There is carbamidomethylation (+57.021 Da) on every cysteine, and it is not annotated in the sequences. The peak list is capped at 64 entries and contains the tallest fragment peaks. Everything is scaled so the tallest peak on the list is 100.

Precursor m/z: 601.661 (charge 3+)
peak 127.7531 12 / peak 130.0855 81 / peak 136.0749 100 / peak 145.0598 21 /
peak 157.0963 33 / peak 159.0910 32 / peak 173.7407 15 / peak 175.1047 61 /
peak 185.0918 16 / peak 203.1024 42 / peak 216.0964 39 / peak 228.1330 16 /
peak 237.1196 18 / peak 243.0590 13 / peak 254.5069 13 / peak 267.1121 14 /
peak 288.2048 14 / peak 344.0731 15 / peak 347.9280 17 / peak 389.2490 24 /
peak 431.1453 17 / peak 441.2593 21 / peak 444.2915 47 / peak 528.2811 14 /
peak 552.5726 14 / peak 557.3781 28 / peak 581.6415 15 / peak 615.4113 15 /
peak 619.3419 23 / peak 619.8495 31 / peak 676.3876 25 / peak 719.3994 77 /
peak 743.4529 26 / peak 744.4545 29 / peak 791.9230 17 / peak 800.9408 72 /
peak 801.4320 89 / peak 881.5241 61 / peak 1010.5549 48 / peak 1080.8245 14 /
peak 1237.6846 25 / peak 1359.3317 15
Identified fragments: Y immonium (136.0749); y12²⁺ (719.3994); y13²⁺ (800.9408); a2 (175.1047); y7 (881.5241); y8 (1010.5549); b2 (203.1024); y6 (744.4545); y10 (1237.6846); y3 (389.2490); y10²⁺ (619.3419); y7²⁺ (441.2593); y13-H2O²⁺ (791.9230); b2-H2O (185.0918); int LN (228.1330); y5 (615.4113); y2 (288.2048)
Potential peptides:
- TTYSLNLEHELITLR - 99%
Modifications: none
Monoisotopic mass: 1801.9574 Da
Share of listed intensity explained: 50%
Backbone bonds with an ion: 9 of 14
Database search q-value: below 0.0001
From protein: Allophagy receptor allo-1 (allo-1, Q9U389)
Neutral mass: 1801.961 Da
Residues the ladder does not order: S4-L5, N6-L7, L14-R15

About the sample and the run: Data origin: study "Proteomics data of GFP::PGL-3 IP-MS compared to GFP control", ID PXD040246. Taxon: Caenorhabditis elegans. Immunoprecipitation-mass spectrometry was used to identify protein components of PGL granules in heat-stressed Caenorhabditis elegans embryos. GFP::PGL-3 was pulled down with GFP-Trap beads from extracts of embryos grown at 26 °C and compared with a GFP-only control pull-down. The sample: material: embryos; treatment: heat stress (26 °C); extract: GFP-Trap immunoprecipitation. Peptides were produced with trypsin as the protease. Which instrument and fragmentation? Orbitrap Exploris 480 and HCD.